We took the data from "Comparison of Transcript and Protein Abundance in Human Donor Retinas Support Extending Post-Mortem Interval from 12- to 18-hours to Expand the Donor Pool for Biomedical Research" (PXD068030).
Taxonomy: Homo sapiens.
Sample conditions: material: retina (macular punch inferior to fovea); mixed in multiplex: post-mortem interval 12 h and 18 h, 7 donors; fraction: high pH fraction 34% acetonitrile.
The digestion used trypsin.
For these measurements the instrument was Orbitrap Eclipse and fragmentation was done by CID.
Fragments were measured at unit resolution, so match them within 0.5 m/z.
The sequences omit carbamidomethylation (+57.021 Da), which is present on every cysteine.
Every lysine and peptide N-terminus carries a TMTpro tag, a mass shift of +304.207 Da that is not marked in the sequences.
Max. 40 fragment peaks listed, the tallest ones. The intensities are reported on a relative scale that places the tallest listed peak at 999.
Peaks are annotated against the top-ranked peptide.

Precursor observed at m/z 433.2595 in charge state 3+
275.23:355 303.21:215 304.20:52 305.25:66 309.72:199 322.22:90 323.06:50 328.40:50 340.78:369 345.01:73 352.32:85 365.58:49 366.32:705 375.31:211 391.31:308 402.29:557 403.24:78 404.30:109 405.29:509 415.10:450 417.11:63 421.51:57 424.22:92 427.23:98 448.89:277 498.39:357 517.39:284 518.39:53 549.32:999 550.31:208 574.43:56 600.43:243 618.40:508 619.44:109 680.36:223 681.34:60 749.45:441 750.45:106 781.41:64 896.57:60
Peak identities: 303.21 is y2 | 402.29 is y3 | 549.32 is y4 | 275.23 is y4(2+) | 680.36 is y5 | 340.78 is y5(2+) | 781.41 is y6 | 391.31 is y6(2+) | 404.30 is b1 | 517.39 is b2 | 618.40 is b3 | 309.72 is b3(2+) | 749.45 is b4 | 375.31 is b4(2+) | 896.57 is b5 | 448.89 is b5(2+) | 498.39 is b6(2+) | 600.43 is b3-H2O | 366.32 is b4-H2O(2+) | 427.23 is prec-H2O(3+) | 403.24 is y3 isotope | 518.39 is b2 isotope | 550.31 is y4 isotope | 619.44 is b3 isotope | 681.34 is y5 isotope | 750.45 is b4 isotope
Proposed peptide: VITMFVQR
Match probability: 99%
Competing matches: n/a
Modifications: only the fixed ones
Molecular formula: C53[13C]7H101N13[15N]2O14S
Monoisotopic mass: 1296.7549 Da
Mass error: +1.4 ppm
Intensity explained: 81%
Bond coverage: 6 of 7
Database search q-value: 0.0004
Source protein: X-ray repair cross-complementing protein 5 (XRCC5, P13010)
Organism: Homo sapiens